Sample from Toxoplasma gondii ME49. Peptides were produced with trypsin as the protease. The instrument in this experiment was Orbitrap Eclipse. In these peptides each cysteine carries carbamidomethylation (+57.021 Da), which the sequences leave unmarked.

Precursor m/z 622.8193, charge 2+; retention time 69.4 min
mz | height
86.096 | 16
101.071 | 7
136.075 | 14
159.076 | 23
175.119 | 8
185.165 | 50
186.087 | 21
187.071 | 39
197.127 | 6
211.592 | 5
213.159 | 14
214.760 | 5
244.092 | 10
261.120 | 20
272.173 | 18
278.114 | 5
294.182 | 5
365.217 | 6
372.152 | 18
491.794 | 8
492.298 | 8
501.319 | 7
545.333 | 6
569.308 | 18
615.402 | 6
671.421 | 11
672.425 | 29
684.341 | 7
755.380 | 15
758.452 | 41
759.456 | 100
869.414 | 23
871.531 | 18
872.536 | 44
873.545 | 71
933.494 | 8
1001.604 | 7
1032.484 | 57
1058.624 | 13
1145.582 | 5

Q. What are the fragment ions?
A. 294.182 = y2 +FK | 365.217 = y3 +A | 569.308 = y5 +GF | 684.341 = y6 +D | 755.380 = y7 +A | 869.414 = y8 +N | 1032.484 = y9 +Y | 1145.582 = y10 +I | 213.159 = b2 +VI | 185.165 = a2 | 244.092 = ADG internal | 86.096 = imm. L/I | 136.075 = imm. Y

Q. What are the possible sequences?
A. {"VIYNADGFAFK": 0.99}

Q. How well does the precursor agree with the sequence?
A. Theoretical m/z 622.8191; mass error +0.3 ppm.